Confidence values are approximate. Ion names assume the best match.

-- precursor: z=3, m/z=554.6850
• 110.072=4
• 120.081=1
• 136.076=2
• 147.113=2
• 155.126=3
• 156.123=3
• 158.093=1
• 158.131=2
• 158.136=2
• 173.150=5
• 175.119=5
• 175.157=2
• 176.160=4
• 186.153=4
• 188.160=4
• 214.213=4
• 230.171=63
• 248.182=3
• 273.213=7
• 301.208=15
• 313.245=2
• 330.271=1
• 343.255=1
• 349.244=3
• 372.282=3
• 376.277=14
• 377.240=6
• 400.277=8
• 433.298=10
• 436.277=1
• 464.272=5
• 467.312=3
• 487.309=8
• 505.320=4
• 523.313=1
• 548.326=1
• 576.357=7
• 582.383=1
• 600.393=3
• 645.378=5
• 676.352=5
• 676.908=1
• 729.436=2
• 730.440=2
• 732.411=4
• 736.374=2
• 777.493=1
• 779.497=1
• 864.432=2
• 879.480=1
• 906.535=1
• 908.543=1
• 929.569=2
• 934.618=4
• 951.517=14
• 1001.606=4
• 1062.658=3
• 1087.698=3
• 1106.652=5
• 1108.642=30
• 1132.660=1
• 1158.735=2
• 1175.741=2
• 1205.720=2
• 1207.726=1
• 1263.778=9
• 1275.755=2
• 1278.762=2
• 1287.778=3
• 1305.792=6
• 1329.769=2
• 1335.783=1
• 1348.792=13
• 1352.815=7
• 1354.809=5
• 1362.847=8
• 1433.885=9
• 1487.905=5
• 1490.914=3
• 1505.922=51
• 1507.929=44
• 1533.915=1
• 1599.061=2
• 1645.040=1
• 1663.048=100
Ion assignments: 230.17: tag ion, 273.21: a1, 301.21: b1, 372.28: a2, 376.28: y1, 400.28: b2, 467.31: y4 2+, 487.31: b3, 505.32: y2, 576.36: y3, 582.38: b4-H2O, 600.39: b4, 729.44: b5, 1062.66: y5, 1175.74: y6
Putative peptide: (+229.16)-AVSIEK(+229.16)AEK(+229.16) (0.90)
Mods: a TMT 6/10/11-plex tag on the N-terminus, a TMT 6/10/11-plex tag on K6 and a TMT 6/10/11-plex tag on K9
Calculated mass: 1661.0332 Da
Precursor mass error: -0.0 ppm
Matched intensity: 24%
Backbone bonds with an ion: 8 of 8
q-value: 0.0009
Protein: Sickle tail protein homolog (KIAA1217, Q5T5P2)
Organism: Homo sapiens
Precursor neutral mass: 1661.033 Da

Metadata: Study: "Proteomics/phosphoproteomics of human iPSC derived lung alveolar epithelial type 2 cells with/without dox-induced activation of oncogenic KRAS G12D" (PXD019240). The sample originates from Homo sapiens. Conditions of this sample: strain: iPSC line with NKX2-1 GFP and SFTPC tdTomato reporters; material: iPSC-derived alveolar epithelial type 2 cells; genotype: doxycycline-inducible KRAS G12D in AAVS1; extract: whole proteome; tmt mix: doxycycline vs vehicle. The protein sample was treated with trypsin for digestion. The spectra were recorded on Q Exactive HF-X. These are deconvoluted peaks, so an ion of higher charge, the precursor included, can appear at its 1+ m/z.